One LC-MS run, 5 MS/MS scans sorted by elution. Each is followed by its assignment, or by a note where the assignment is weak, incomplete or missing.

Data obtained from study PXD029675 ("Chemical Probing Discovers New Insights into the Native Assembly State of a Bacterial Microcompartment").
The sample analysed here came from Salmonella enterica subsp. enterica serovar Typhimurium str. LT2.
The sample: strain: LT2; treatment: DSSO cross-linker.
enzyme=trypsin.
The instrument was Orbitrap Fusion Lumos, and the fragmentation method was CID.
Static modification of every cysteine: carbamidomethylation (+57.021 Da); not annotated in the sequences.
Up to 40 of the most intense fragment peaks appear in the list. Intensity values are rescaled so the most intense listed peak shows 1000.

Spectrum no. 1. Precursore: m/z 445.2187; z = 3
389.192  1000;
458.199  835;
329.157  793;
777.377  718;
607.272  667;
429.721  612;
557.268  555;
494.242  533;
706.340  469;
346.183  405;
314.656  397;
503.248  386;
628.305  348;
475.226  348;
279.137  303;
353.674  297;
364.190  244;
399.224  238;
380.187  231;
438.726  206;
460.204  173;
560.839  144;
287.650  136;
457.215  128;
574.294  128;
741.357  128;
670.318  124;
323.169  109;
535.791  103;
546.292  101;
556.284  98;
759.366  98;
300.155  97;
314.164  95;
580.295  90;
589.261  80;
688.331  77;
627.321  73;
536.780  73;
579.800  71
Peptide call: unidentified

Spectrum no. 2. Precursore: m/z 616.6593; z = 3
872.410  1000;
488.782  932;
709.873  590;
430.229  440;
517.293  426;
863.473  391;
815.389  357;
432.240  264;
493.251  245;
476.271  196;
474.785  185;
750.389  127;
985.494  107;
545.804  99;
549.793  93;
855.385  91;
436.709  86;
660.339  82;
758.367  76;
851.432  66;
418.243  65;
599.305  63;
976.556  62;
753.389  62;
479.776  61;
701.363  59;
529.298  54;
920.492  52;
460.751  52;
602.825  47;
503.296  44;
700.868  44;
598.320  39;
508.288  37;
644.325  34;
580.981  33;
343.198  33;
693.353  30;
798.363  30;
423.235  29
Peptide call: GGAGHGSLIILGGNDVSD(-18.01)VK
Confidence in the match: 85%
Runners-up: other (15%)
Ions assigned: 343.198 is y_3; 423.235 is b_10-18^2+; 430.229 is y_4; 432.240 is b_10^2+; 436.709 is y_9^2+; 479.776 is b_11-18^2+; 488.782 is b_11^2+; 493.251 is y_10^2+; 508.288 is b_12-18^2+; 517.293 is b_12^2+; 529.298 is y_5; 545.804 is b_13^2+; 549.793 is y_11^2+; 602.825 is b_14^2+; 644.325 is y_6; 660.339 is b_15^2+; 700.868 is b_16-18^2+; 701.363 is b_16-17^2+; 709.873 is b_16^2+; 750.389 is b_9; 753.389 is b_17^2+; 758.367 is y_7; 798.363 is y_8-17; 815.389 is y_8; 851.432 is b_19^2+; 855.385 is y_9-17; 863.473 is b_10; 872.410 is y_9; 976.556 is b_11; 985.494 is y_10

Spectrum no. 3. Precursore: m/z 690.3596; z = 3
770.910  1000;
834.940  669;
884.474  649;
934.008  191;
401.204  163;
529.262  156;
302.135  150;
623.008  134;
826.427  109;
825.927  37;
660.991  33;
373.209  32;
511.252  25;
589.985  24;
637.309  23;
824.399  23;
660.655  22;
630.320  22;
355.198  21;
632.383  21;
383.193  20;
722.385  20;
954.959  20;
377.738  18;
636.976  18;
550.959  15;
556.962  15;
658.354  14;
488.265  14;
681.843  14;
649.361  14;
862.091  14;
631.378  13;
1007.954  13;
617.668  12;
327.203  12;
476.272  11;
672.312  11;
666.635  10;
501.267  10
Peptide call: SDVVQPGAALYGLESHLQGK
Confidence in the match: 90%
Ions assigned: 302.135 is b_3; 327.203 is int. VVQ; 373.209 is a_4; 383.193 is b_4-18; 401.204 is b_4; 501.267 is a_5; 511.252 is b_5-18; 529.262 is b_5; 589.985 is y_17^3+; 623.008 is y_18^3+; 658.354 is y_12^2+; 722.385 is y_14^2+; 770.910 is y_15^2+; 825.927 is y_16-18^2+; 826.427 is y_16-17^2+; 834.940 is y_16^2+; 884.474 is y_17^2+; 934.008 is y_18^2+

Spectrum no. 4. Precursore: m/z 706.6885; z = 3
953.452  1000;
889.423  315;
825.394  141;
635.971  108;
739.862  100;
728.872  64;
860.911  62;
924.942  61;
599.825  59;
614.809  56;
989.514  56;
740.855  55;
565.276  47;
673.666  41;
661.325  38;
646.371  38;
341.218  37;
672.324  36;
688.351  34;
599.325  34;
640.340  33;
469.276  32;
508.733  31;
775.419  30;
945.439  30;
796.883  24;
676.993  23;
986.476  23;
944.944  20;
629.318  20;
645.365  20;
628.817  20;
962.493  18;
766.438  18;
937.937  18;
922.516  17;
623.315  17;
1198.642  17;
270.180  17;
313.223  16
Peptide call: VIGAGAGNPPCIVDETADLVK with a sodium ion in place of a proton (+21.982 Da); the site is not settled
Confidence in the match: 40%
Runners-up: other (60%)
Ions assigned: 270.180 is b_3; 313.223 is a_4; 341.218 is b_4; 469.276 is b_6; 623.315 is b_8-17; 635.971 is y_19^3+; 640.340 is b_8; 646.371 is y_6; 673.666 is y_20^3+; 739.862 is y_13^2+; 775.419 is y_7; 796.883 is y_14^2+; 825.394 is y_15^2+; 860.911 is y_16^2+; 889.423 is y_17^2+; 924.942 is y_18^2+; 944.944 is y_19-17^2+; 945.439 is y_19-17^2+ isotope; 953.452 is y_19^2+

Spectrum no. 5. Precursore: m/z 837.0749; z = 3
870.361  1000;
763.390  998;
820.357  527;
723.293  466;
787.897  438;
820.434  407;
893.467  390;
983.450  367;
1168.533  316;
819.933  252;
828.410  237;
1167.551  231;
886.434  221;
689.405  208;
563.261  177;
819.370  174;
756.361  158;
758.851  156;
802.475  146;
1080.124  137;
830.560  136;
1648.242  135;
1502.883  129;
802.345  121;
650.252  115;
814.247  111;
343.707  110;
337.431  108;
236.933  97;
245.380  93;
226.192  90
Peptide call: NLDSFM(+15.99)LPPPVLNALFCEQMR with an M+1 precursor
Confidence in the match: 90%
Ions assigned: 563.261 is y_4; 723.293 is y_5; 787.897 is y_13^2+; 819.370 is b_7-18; 820.357 is b_7-17; 870.361 is y_6; 983.450 is y_7; 1168.533 is y_9